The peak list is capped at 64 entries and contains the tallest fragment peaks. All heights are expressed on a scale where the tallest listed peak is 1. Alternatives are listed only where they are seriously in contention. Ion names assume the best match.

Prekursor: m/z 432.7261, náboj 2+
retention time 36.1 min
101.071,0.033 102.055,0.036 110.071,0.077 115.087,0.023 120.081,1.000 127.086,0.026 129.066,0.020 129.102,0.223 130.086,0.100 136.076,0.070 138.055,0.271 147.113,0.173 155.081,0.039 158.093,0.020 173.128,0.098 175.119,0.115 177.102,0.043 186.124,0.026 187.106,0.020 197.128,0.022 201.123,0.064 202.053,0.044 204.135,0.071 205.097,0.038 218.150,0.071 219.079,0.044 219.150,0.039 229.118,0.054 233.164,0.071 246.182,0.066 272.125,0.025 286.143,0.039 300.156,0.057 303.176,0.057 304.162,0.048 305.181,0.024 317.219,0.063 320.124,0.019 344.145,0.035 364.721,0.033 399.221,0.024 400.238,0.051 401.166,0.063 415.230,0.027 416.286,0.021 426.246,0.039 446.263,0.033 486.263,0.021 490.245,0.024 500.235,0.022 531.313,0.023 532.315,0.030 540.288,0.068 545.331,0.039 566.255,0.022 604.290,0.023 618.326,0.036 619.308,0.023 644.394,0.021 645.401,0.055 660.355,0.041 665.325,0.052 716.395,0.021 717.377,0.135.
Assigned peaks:
y1 +K 147.113
y2 +A 218.150
y3 +V 317.219
y4 +E 446.263
y5 +V 545.331
y6 +N(deam) 660.355
y7 +G 717.377
b2 +FG 205.097
b3 +N(deam) 320.124
y1-H2O 129.102
y1-NH3 130.086
y2-NH3 201.123
a2 177.102
int VE 229.118
int GN(deam)V 272.125
int EVA 300.156
int N(deam)VE 344.145
int VEVA 399.221
int GN(deam)VE 401.166
imm E 102.055
imm F 120.081
Peptide: FGN(deam)VEVAK
Certainty: 99%
Other possibilities: none close
Chemical formula: C39H61N9O13; Monoisotopic mass: 863.4389 Da; Error: -1.4 ppm; Explained intensity: 54%; Bonds covered: 7 of 7; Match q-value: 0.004; Protein match: Small ribosomal subunit protein uS7 (rpsG, Q1LI28); Protein's organism: Cupriavidus metallidurans; Neutral mass: 863.438 Da; Order not shown by the fragments: none

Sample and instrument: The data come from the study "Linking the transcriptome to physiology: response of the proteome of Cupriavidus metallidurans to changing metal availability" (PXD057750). The sample was sourced from Cupriavidus metallidurans CH34. Enzyme used for proteolysis: trypsin. The fragmentation method was HCD, and the measurements were made on Orbitrap Exploris 480.